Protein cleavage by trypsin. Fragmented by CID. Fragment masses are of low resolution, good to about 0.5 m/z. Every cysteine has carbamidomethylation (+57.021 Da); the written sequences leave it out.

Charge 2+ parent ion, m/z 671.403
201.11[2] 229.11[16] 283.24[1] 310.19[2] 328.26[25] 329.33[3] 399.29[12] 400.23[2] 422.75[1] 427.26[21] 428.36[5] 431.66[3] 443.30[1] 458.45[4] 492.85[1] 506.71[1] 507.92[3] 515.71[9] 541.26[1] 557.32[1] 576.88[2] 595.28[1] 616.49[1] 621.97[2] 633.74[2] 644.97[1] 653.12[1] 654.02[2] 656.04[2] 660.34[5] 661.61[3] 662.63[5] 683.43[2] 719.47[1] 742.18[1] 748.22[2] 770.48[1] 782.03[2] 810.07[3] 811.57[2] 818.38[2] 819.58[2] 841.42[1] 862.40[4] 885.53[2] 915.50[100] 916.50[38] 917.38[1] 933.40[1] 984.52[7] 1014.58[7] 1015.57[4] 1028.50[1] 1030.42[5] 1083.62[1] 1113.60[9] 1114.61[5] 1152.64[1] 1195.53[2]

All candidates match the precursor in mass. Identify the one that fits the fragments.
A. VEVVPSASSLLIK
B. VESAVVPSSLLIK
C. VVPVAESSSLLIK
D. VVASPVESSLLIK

A

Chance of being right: 0.99
Fragment annotation: 660.34 y6 | 818.38 y8 | 915.50 y9 | 458.45 y9^2 | 1014.58 y10 | 507.92 y10^2 | 1113.60 y11 | 229.11 b2 | 328.26 b3 | 427.26 b4 | 201.11 a2 | 399.29 a4 | 428.36 b4 M+1 | 916.50 y9 M+1 | 1015.57 y10 M+1 | 1114.61 y11 M+1